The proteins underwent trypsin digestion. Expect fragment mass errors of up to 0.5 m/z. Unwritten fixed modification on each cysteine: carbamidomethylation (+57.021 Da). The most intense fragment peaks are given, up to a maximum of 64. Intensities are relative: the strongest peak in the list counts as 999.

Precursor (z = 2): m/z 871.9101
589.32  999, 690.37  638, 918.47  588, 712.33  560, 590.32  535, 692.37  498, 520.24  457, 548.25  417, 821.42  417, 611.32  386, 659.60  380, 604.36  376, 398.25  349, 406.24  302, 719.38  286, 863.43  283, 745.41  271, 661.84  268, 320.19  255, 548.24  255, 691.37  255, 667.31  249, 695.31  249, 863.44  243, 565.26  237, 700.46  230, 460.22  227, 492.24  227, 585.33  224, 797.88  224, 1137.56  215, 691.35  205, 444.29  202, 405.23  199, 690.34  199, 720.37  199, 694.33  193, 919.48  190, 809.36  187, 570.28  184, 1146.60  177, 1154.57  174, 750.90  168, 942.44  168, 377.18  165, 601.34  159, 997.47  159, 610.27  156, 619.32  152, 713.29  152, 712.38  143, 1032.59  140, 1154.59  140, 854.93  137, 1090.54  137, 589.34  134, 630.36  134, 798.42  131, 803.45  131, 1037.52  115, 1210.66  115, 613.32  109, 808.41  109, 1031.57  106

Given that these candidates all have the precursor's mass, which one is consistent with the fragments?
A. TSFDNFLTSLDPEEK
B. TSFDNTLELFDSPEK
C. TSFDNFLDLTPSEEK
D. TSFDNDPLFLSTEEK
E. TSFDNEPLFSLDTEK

The answer is C. Tally of matched b and y ions: 8 for A, 4 for B, 13 for C, 5 for D and 7 for E.

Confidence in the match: 99%
Ions assigned: 405.23 is y3 | 492.24 is y4 | 589.32 is y5 | 690.37 is y6 | 803.45 is y7 | 918.47 is y8 | 1031.57 is y9 | 821.42 is y14 2+ | 565.26 is b5 | 712.33 is b6 | 1154.57 is b10 | 548.25 is b5-NH3 | 694.33 is b6-H2O | 695.31 is b6-NH3 | 808.41 is b7-NH3 | 1137.56 is b10-NH3 | 691.35 is y6 iso1 | 919.48 is y8 iso1